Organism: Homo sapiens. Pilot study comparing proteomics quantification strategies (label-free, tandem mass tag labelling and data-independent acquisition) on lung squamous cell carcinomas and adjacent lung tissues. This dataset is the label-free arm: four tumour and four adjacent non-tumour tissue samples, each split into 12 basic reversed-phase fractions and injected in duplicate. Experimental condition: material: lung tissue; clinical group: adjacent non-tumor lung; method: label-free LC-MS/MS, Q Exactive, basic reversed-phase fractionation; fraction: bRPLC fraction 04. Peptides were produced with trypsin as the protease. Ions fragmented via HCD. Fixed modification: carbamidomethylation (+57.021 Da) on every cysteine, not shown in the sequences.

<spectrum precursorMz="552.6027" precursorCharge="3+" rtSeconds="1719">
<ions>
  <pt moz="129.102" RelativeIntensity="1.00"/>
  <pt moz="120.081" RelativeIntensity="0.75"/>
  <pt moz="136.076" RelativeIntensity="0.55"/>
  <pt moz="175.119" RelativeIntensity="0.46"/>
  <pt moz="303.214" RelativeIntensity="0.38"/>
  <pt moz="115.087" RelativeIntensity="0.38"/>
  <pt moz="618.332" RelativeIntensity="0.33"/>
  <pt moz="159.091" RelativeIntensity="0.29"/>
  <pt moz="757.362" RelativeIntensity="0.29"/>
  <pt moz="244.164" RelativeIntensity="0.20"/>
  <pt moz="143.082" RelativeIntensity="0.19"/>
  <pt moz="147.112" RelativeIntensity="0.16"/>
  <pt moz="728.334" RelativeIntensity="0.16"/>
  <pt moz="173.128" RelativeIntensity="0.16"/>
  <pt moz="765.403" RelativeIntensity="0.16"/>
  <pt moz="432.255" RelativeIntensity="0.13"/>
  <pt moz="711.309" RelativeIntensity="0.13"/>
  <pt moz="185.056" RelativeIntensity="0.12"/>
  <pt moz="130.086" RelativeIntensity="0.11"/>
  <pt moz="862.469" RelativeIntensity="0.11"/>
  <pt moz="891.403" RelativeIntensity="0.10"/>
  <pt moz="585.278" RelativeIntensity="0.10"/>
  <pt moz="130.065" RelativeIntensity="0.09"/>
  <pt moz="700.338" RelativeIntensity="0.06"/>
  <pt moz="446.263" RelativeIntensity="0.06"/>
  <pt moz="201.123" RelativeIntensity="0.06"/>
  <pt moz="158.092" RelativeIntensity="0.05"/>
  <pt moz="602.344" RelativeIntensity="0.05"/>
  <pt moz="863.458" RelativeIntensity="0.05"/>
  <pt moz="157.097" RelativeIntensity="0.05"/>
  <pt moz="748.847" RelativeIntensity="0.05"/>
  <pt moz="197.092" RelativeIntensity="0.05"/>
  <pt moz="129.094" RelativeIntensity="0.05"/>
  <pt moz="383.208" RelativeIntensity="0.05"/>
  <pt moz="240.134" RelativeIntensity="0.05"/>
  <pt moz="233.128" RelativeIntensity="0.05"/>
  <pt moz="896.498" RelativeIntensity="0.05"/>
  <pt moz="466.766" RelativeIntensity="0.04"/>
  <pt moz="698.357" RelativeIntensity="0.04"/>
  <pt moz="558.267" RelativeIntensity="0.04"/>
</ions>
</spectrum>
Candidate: [Carbamyl]-VNERGEYFWEKR
Match probability: 0.99
Chemical formula: C74H106N22O22 | Monoisotopic mass: 1654.7852 Da | Mass error: +0.6 ppm | Intensity explained: 63% | Bonds covered: 8 of 11 | Protein's organism: Homo sapiens | Measured neutral mass: 1654.786 Da | Stretches of unproven order: E3-E6
Assigned peaks:
- 120.08: imm(F)
- 136.08: imm(Y)
- 175.12: y(1)+
- 303.21: y(2)+
- 115.09: a(1)+
- 618.33: y(4)+
- 159.09: imm(W)
- 757.36: y(11)++
- 143.08: b(1)+
- 728.33: b(6)+
- 765.40: y(5)+
- 432.26: y(3)+
- 711.31: b(6)-NH3+
- 891.40: b(7)+
- 700.34: y(10)++
- 158.09: y(1)-NH3+
- 748.85: y(11)-NH3++
- 383.21: y(5)++